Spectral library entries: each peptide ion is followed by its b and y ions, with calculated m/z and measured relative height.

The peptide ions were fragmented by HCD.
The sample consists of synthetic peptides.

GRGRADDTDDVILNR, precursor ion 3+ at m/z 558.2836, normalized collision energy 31
175.1190/21(y1) 214.1299/4(b2) 249.6484/2(b5++) 258.1686/2(y4++) 289.1619/6(y2)
307.1619/60(b6++) 364.6754/100(b7++) 402.2459/18(y3) 415.1992/4(b8++) 472.7127/55(b9++)
515.3300/25(y4) 530.2261/72(b10++) 579.7603/18(b11++) 614.3984/34(y5) 636.3024/21(b12++)
692.8444/10(b13++) 729.4254/23(y6) 730.3604/5(y13++) 749.8658/9(b14++) 844.4523/5(y7)
945.5000/26(y8) 1060.5270/14(y9)

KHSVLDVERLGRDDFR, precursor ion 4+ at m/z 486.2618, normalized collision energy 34
175.1190/11(y1) 266.1612/5(b2) 322.1874/65(y2) 345.5212/4(y8+++) 383.1855/1(y6++)
421.5582/49(y10+++) 437.2143/7(y3) 439.7276/2(y7++) 454.7455/26(b8++) 459.9005/2(y11+++)
497.5952/6(y12+++) 517.7781/3(y8++) 530.6180/12(y13+++) 559.6287/100(y14+++) 582.2994/1(y9++)
605.3150/37(y15+++) 631.8336/6(y10++) 689.3471/6(y11++) 745.8892/5(y12++) 795.4233/3(y13++)
838.9394/7(y14++)

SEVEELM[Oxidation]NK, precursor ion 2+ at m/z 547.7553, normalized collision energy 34
147.1128/3(y1) 217.0819/100(b2) 261.1557/14(y2) 316.1503/10(b3) 408.1911/19(y3)
439.7180/2(y7++) 445.1929/2(b4) 521.2752/19(y4) 650.3178/28(y5) 779.3604/39(y6)
878.4288/29(y7)

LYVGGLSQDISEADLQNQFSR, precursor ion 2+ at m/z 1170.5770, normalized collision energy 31
175.1190/15(y1) 262.1510/24(y2) 277.1547/70(b2) 376.2231/7(b3) 409.2194/28(y3)
433.2445/4(b4) 490.2660/18(b5) 537.2780/19(y4) 603.3501/13(b6) 651.3209/43(y5)
690.3821/4(b7) 779.3795/34(y6) 818.4407/3(b8) 869.4056/3(y15++) 892.4636/57(y7)
933.4677/14(b9) 982.9691/2(y18++) 1007.4905/38(y8) 1032.5033/2(y19++) 1046.5516/4(b10)
1078.5276/46(y9) 1207.5702/29(y10) 1294.6022/100(y11) 1407.6863/33(y12) 1522.7133/34(y13)
1650.7719/17(y14) 1737.8038/39(y15) 1850.8879/5(y16) 1907.9093/5(y17) 1964.9308/11(y18)

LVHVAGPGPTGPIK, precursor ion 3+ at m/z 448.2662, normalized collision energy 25
147.1128/15(y1) 213.1598/3(b2) 289.1765/2(b6++) 306.6894/86(y6++) 337.7029/11(b7++)
350.2187/18(b3) 357.2496/6(y3) 366.2136/20(b8++) 383.7265/40(y8++) 412.2372/8(y9++)
414.2711/24(y4) 414.7400/2(b9++) 447.7558/3(y10++) 449.2871/14(b4) 465.2638/4(b10++)
493.7745/2(b11++) 515.3188/32(y5) 520.3242/15(b5) 542.3009/3(b12++) 565.8195/8(y12++)
577.3456/100(b6) 598.8430/1(b13++) 612.3715/74(y6) 615.3537/3(y13++) 669.3930/59(y7)
731.4199/42(b8) 766.4457/3(y8) 823.4672/3(y9) 894.5043/2(y10) 986.5418/3(b11)

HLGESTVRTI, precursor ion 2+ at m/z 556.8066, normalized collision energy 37
233.1496/1(y2) 251.1503/45(b2) 308.1717/1(b3) 389.2507/2(y3) 437.2143/2(b4)
440.7354/1(b8++) 488.3191/2(y4) 491.2592/2(b9++) 589.3668/2(y5) 625.2940/1(b6)
676.3988/16(y6) 805.4414/5(y7) 862.4629/100(y8) 975.5469/45(y9)

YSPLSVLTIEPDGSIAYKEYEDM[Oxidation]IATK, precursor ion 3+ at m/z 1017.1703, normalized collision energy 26
147.1128/5(y1) 248.1605/7(y2) 251.1026/9(b2) 319.1976/9(y3) 432.2816/5(y4)
461.2395/14(b4) 548.2715/9(b5) 579.3171/9(y5) 647.3399/16(b6) 694.3440/5(y6)
739.3476/2(y12++) 760.4240/9(b7) 795.8896/2(y13++) 823.3866/5(y7) 861.4716/5(b8)
867.9164/14(y15++) 973.9562/82(y17++) 986.4500/7(y8) 1038.4775/55(y18++) 1095.0195/36(y19++)
1114.0621/18(b20++) 1115.4926/9(y9) 1145.5435/100(y20++) 1202.0854/89(y21++) 1243.5875/11(y10)
1251.6196/20(y22++) 1295.1356/36(y23++) 1351.6777/5(y24++) 1400.2041/9(y25++) 1401.6752/5(b25++)
1406.6508/5(y11) 1477.6879/7(y12) 1590.7720/2(y13) 1734.8254/7(y15) 1946.9052/5(y17)